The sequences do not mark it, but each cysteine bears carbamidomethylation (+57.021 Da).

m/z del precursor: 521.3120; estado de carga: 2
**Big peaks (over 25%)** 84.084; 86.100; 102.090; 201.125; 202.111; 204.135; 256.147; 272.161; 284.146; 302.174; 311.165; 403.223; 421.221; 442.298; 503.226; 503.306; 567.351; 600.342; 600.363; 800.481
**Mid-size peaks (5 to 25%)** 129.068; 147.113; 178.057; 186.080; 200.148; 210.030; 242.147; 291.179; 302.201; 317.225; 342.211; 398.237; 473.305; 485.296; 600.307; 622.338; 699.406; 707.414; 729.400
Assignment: GALSIPWLGK (confidence 99%)
Modified residues: none
Chemical formula: C50H80N12O12
Precursor mass error: +7.3 ppm
Matched intensity: 39%
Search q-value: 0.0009
From protein: LOC443608 protein (LOC443608, Q32NV6)
Observed mass: 1040.609 Da
Stretches of unproven order: G1-A2, S4-I5
Matched peaks: 86.100: L/I immonium, 600.342: y5, 311.165: b4-H2O, 800.481: y7, 272.161: internal ALS, 84.084: K-NH3 immonium, 204.135: y2, 503.306: y4, 242.147: b3, 129.068: b2, 147.113: y1, 317.225: y3, 485.296: y4-H2O, 707.414: b7-H2O

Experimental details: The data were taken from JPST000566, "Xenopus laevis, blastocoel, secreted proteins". Derived from Xenopus laevis. Digestion: trypsin.